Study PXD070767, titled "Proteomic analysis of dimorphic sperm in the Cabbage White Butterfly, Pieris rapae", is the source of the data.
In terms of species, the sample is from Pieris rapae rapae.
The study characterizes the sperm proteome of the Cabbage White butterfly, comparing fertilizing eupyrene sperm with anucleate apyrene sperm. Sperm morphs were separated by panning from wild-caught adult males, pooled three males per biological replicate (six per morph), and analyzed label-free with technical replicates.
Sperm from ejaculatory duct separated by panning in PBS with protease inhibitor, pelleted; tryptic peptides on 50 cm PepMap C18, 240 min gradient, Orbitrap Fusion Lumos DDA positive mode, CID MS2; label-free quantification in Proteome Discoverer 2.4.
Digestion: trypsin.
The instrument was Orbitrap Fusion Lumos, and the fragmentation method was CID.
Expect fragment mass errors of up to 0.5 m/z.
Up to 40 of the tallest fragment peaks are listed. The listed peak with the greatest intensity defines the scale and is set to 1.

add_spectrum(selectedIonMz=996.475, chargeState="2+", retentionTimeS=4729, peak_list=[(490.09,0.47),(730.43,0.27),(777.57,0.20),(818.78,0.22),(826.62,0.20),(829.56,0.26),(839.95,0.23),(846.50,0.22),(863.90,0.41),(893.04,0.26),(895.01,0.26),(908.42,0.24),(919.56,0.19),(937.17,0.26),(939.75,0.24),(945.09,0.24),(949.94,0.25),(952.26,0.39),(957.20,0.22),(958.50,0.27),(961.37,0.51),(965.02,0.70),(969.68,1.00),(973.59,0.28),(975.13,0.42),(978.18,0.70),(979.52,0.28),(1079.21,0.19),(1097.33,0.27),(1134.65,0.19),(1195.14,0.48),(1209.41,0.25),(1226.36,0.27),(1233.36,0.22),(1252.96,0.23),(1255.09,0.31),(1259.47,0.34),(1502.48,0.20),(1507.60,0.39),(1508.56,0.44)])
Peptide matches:
  ALNSVFTYSNEYLGNSGR - highly likely
Monoisotopic mass: 1990.9385 Da
Backbone bonds with an ion: 6 of 17
Observed mass: 1990.935 Da
Ion assignments: y17++ 961.37; y5 490.09; y13 M+1 1508.56; y13 1507.60; y11 1259.47; b10 1097.33; b11 1226.36; b11-NH3 1209.41; b13 1502.48; b10-H2O or y10-NH3 1079.21